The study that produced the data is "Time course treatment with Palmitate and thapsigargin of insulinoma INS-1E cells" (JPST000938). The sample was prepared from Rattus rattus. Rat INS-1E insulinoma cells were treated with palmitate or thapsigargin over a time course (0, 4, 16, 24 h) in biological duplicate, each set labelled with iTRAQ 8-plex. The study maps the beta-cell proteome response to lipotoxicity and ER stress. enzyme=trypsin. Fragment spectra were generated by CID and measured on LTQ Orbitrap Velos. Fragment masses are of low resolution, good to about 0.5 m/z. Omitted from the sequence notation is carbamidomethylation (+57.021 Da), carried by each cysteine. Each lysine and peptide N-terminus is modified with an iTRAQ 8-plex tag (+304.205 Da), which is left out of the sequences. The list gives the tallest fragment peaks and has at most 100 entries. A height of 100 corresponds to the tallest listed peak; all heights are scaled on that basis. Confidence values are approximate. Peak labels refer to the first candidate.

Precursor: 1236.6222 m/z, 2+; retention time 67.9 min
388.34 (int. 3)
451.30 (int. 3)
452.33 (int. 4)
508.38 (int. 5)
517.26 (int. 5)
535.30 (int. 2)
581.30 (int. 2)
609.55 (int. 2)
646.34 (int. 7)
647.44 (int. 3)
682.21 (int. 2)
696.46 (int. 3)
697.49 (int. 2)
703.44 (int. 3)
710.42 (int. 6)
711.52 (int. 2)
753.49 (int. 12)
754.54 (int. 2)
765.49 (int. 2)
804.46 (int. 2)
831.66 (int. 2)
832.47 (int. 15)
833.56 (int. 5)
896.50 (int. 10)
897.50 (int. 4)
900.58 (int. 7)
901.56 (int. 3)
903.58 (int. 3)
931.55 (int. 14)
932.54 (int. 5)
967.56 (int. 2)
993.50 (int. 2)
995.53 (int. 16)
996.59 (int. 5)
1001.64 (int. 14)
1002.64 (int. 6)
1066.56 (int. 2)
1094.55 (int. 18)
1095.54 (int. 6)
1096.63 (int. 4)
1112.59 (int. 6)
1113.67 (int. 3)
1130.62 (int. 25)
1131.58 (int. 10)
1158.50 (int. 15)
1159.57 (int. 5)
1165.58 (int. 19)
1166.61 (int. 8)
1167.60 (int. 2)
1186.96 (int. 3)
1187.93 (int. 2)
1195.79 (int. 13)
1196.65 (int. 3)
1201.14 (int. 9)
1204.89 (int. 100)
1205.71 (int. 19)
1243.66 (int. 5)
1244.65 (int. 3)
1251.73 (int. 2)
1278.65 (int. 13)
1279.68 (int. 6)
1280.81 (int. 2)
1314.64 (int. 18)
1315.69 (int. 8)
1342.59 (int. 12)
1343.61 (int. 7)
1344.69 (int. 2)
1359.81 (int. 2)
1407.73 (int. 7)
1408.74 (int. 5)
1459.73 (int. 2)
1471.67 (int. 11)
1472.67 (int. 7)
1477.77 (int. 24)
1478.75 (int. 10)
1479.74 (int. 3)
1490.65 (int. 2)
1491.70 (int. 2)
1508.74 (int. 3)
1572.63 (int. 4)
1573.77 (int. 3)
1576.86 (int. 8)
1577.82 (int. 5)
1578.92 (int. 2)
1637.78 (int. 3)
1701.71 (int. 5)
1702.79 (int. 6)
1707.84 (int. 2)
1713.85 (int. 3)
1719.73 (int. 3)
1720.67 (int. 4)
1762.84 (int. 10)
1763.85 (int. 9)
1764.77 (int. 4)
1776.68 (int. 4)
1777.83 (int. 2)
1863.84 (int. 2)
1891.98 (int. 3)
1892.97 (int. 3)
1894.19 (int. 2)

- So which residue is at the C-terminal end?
  K = lysine.

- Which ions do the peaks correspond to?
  [(451.30, "y1 +K"), (508.38, "y2 +G"), (696.46, "y4 +ST"), (753.49, "y5 +G"), (900.58, "y6 +F"), (1001.64, "y7 +T"), (1130.62, "y8 +E"), (1243.66, "y9 +I"), (1314.64, "y10 +A"), (1477.77, "y11 +Y"), (1576.86, "y12 +V"), (1762.84, "y14 +GE"), (1891.98, "y15 +E"), (452.33, "b1 +M[Oxidation]"), (581.30, "b2 +E"), (710.42, "b3 +E"), (896.50, "b5 +GE"), (995.53, "b6 +V"), (1158.50, "b7 +Y"), (1342.59, "b9 +AI"), (1471.67, "b10 +E"), (1572.63, "b11 +T"), (1719.73, "b12 +F"), (1776.68, "b13 +G"), (1863.84, "b14 +S"), (1112.59, "y8-H2O"), (1459.73, "y11-H2O"), (1701.71, "b12-H2O"), (682.21, "a3"), (967.56, "a6"), (697.49, "y4 isotope"), (711.52, "b3 isotope"), (754.54, "y5 isotope"), (897.50, "b5 isotope"), (901.56, "y6 isotope"), (996.59, "b6 isotope"), (1002.64, "y7 isotope"), (1131.58, "y8 isotope"), (1159.57, "b7 isotope"), (1244.65, "y9 isotope"), (1315.69, "y10 isotope"), (1343.61, "b9 isotope"), (1472.67, "b10 isotope"), (1478.75, "y11 isotope"), (1573.77, "b11 isotope"), (1577.82, "y12 isotope"), (1763.85, "y14 isotope"), (1777.83, "b13 isotope"), (1892.97, "y15 isotope")]

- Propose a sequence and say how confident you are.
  {"M[Oxidation]EEGEVYAIETFGSTGK": "99%"}

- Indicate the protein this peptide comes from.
  Methionine aminopeptidase 2 (Metap2, P38062, Rattus norvegicus), residues 355 to 371 (other genes whose proteins hold it: 1).

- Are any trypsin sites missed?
  No missed sites.

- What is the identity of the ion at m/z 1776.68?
  Assignment for m/z 1776.68: b13, i.e. the first 13 residues (MEEGEVYAIETFG), charge 1+.

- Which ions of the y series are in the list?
  y1, y2, y4, y5, y6, y7, y8, y9, y10, y11, y12, y14 and y15.